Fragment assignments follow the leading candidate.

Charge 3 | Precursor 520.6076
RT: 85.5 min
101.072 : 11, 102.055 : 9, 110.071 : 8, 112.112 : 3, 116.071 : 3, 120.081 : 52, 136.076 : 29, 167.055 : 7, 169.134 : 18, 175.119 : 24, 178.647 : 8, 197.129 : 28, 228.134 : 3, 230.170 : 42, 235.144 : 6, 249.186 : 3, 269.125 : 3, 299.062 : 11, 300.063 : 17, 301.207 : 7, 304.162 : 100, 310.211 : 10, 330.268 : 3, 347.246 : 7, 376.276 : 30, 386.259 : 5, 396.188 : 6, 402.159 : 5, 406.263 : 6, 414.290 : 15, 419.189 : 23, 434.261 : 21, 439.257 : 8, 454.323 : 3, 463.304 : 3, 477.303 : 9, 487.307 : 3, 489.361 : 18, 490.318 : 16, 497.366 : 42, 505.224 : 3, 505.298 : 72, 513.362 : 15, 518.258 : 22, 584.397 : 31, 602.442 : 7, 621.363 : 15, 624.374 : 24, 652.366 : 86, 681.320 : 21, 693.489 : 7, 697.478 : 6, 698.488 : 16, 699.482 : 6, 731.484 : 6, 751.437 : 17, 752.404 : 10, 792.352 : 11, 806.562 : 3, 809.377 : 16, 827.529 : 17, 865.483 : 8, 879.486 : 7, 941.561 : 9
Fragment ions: y1 +R (175.119); y2 +E (304.162); y3 +N[Deamidated] (419.189); y4 +V (518.258); y5 +Y (681.320); y6 +Q (809.377); b2 +[TMT6plex]-GF (434.261); b3 +A (505.298); b4 +F (652.366); b5 +V (751.437); b6 +Q (879.486); y3-NH3 (402.159); y6-NH3 (792.352); y6-H2O++ (396.188); a2 (406.263); a3 (477.303); a4 (624.374); int. VQ (228.134); Q immonium (101.072); E immonium (102.055); F immonium (120.081); Y immonium (136.076); intact tag (230.170)
Candidate peptides:
1. [TMT6plex]-GFAFVQYVN[Deamidated]ER 99%
PTMs: a TMT 6/10/11-plex tag on the N-terminus and deamidation on N9; Molecular formula: C70[13C]4H107N16[15N]O20; Theoretical neutral mass: 1558.7983 Da; Error: +1.7 ppm; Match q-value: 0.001; From protein: Heterogeneous nuclear ribonucleoproteins C1/C2 (Hnrnpc, Q9Z204); Taxon: Mus musculus; Precursor neutral mass: 1558.801 Da; Residues whose order the peaks leave open: G1-F2

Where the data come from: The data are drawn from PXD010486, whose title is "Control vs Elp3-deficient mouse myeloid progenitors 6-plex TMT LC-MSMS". Origin (species): Mus musculus. Sample conditions: material: bone marrow myeloid progenitor cells (Lineage- Sca1- Kit+); genotypes mixed: control (Elp3 floxed) and Elp3-deficient (Elp3 floxed vav-iCre), 3 each. Digestion enzyme: trypsin. The spectra were recorded on Q Exactive.